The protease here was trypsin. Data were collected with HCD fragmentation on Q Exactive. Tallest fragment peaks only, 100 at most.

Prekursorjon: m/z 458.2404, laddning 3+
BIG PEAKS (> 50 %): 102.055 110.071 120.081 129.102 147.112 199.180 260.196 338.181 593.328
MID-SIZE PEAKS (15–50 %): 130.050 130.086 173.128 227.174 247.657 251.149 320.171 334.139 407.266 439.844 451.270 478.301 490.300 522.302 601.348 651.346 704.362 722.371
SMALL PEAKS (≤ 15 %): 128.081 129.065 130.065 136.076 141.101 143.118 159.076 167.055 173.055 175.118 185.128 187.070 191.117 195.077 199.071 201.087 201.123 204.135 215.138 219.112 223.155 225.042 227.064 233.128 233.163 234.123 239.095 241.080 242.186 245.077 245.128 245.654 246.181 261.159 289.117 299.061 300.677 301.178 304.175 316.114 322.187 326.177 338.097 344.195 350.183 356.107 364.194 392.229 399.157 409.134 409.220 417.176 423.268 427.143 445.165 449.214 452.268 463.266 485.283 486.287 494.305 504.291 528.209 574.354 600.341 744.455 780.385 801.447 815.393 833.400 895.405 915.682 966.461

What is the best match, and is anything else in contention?
1) SLHLAEEDAFLK (prob. 0.99)

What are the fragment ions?
102.055: imm. E | 110.071: imm. H | 120.081: imm. F | 129.102: y1-H2O | 130.086: y1-NH3 | 147.112: y1 | 159.076: int DA-CO | 173.128: a2 | 185.128: int LA | 187.070: int DA | 191.117: int AF-CO | 201.087: int AE | 201.123: b2 | 204.135: y3^2 | 219.112: int AF | 223.155: int LH-CO | 227.064: int ED-H2O | 233.163: int FL-CO | 242.186: y2-H2O | 245.077: int ED | 251.149: int LH | 260.196: y2 | 261.159: int FL | 316.114: int EDA | 320.171: b3-H2O | 322.187: int HLA | 326.177: b6^2 | 334.139: int DAF | 338.181: b3 | 407.266: y3 | 423.268: a4 | 451.270: b4 | 478.301: y4 | 494.305: a5 | 504.291: b5-H2O | 522.302: b5 | 593.328: y5 | 651.346: b6 | 704.362: y6-H2O | 722.371: y6 | 780.385: b7 | 833.400: y7-H2O | 895.405: b8 | 966.461: b9

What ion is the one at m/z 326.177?
The m/z 326.177 peak is b6^2, meaning the first 6 residues (SLHLAE), charge 2+.